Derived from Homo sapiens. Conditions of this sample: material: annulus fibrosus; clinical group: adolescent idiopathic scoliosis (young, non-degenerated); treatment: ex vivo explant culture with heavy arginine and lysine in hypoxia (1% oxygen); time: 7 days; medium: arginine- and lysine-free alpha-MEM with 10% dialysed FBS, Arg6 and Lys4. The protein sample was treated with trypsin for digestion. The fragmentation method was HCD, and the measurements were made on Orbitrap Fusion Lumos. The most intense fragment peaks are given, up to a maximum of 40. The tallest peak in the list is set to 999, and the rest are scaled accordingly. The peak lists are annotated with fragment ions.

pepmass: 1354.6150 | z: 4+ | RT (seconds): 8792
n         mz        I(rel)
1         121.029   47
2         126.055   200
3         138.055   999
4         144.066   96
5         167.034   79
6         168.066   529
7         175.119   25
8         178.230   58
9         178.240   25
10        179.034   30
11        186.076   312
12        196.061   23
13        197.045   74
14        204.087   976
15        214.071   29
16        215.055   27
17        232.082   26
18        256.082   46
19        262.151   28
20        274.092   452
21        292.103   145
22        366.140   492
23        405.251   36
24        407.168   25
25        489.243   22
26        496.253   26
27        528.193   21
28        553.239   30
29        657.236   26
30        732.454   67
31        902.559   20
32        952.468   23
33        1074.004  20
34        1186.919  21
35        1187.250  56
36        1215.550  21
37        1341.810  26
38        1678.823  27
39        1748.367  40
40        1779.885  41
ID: unassigned
Observed mass: 5414.431 Da